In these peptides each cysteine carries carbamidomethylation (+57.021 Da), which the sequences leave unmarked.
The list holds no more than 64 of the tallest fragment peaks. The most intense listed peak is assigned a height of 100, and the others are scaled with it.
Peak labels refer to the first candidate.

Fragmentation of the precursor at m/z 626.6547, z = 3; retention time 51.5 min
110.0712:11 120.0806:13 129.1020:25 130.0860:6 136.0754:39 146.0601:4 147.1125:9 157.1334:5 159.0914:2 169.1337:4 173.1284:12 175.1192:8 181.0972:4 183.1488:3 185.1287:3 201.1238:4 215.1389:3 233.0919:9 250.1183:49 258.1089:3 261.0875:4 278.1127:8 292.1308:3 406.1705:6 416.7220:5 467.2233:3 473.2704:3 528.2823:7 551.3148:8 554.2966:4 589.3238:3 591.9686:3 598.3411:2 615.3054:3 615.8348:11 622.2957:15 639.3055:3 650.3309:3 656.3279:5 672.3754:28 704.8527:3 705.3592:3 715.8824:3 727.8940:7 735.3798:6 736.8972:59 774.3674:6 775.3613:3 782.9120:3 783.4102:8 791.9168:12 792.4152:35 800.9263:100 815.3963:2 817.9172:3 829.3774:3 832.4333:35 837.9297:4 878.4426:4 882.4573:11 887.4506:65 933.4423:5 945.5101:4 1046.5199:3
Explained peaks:
m/z 800.9263: y13 2+
m/z 736.8972: y12 2+
m/z 250.1183: a2
m/z 136.0754: Imm-Y
m/z 792.4152: y13-NH3 2+
m/z 832.4333: y7
m/z 672.3754: y11 2+
m/z 622.2957: y5
m/z 791.9168: y13-H2O 2+
m/z 173.1284: int. LS-CO
m/z 882.4573: y14 2+
m/z 615.8348: y10 2+
m/z 551.3148: y9 2+
m/z 278.1127: b2
m/z 175.1192: y1
m/z 727.8940: y12-H2O 2+
m/z 406.1705: b3
m/z 735.3798: y6
m/z 416.7220: y7 2+
m/z 933.4423: b7
m/z 201.1238: int. LS
m/z 261.0875: b2-NH3
m/z 945.5101: y8
m/z 258.1089: int. QE
m/z 1046.5199: b8
m/z 292.1308: int. YQ
m/z 467.2233: b7 2+
Candidate: NYQELERIPLSQMTR (99%)
Modified residues: none | Molecular formula: C80H132N24O26S | Theoretical neutral mass: 1876.9465 Da | Share of listed intensity explained: 66% | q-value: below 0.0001 | Protein match: Selenoprotein M (Selenom, Q8VHC3) | Protein positions: 88-102 | Protein's organism: Mus musculus | Stretches of unproven order: S11-T14

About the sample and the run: Species in the dataset: Homo sapiens and Mus musculus. Conditions of this sample: strain: C57BL/6; material: cerebellum; genotype: Sacs knockout; extract: whole tissue lysate (8 M urea); method: Orbitrap Exploris 480. Cleaved with trypsin. Fragmentation mode: HCD.